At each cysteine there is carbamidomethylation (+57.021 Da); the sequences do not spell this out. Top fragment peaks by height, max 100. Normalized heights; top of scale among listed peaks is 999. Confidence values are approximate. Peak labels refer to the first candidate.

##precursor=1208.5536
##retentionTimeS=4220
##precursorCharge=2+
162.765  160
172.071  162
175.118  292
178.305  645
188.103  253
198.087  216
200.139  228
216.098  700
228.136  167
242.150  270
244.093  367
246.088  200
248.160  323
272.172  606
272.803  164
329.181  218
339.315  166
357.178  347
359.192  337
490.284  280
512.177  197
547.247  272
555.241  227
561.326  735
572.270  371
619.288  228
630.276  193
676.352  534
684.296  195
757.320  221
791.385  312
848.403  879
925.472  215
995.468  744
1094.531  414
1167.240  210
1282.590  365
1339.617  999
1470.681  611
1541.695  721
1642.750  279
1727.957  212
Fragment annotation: 188.103 a(2), 198.087 b(2)-H2O, 216.098 b(2), 242.150 internal LQ, 244.093 internal QD, 248.160 y(2), 329.181 b(3), 357.178 internal LQD, 359.192 y(3)-H2O, 490.284 y(4), 555.241 b(5)-NH3, 561.326 y(5), 572.270 b(5), 676.352 y(6), 757.320 b(7)-NH3, 791.385 y(7), 848.403 y(8), 995.468 y(9), 1094.531 y(10), 1282.590 y(12), 1339.617 y(13), 1470.681 y(14), 1541.695 y(15), 1642.750 y(16)
Possible peptides:
1) NTLQDMATAMGGMVFGDDALETK, probability 90%
Modifications: none; Molecular formula: C100H162N26O37S3; Monoisotopic mass: 2415.0756 Da; Matched intensity: 70%; Bond coverage: 16 of 22; Neutral mass: 2415.093 Da

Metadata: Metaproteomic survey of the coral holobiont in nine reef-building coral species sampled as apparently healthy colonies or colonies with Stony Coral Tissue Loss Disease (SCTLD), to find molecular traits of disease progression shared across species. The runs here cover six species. Conditions of this sample: organism: Dichocoenia stokesii; material: coral nubbin (tissue with skeleton). For digestion, trypsin was used. The peptides were measured on Orbitrap Fusion Lumos.